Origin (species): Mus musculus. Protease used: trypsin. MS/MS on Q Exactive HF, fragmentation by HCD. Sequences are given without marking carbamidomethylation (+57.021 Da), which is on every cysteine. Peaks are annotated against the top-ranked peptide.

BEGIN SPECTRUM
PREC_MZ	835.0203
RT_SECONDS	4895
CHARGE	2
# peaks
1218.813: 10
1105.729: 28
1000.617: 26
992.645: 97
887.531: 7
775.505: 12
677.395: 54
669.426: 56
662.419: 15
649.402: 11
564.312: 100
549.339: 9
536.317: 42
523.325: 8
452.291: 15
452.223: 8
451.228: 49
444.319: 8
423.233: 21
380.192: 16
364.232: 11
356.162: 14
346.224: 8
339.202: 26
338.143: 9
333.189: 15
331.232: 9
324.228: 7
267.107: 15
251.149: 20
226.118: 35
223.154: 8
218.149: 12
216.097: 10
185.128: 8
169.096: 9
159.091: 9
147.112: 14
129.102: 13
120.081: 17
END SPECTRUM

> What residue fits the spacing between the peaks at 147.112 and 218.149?
Taking the difference yields 71.037, in agreement with alanine (A), residue mass 71.037.

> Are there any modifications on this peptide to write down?
None to report.

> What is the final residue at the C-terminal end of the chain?
Lysine, symbol K.

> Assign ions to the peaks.
129.102 (y(1)-H2O), 147.112 (y(1)), 185.128 (b(2)), 218.149 (y(2)), 223.154 (HL-CO internal), 226.118 (PQ internal), 251.149 (HL internal), 267.107 (EH internal), 324.228 (LIP internal), 331.232 (y(3)), 338.143 (AEH internal), 339.202 (LPQ internal), 364.232 (HLI internal), 380.192 (EHL internal), 423.233 (a(4)), 444.319 (y(4)), 451.228 (b(4)), 523.325 (PQLLA internal), 536.317 (a(5)), 549.339 (b(10)^2+), 564.312 (b(5)), 649.402 (a(6)), 662.419 (PLLPQL internal), 669.426 (y(6)), 677.395 (b(6)), 887.531 (b(8)), 992.645 (y(9)), 1000.617 (b(9)), 1105.729 (y(10)), 1218.813 (y(11))

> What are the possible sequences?
LAEHLIPLLPQLLAK [high]

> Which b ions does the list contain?
b2, b4, b5, b6, b8, b9 and b10.

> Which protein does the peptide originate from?
Cohesin subunit SA-3 (Stag3, O70576), residues 591 to 605.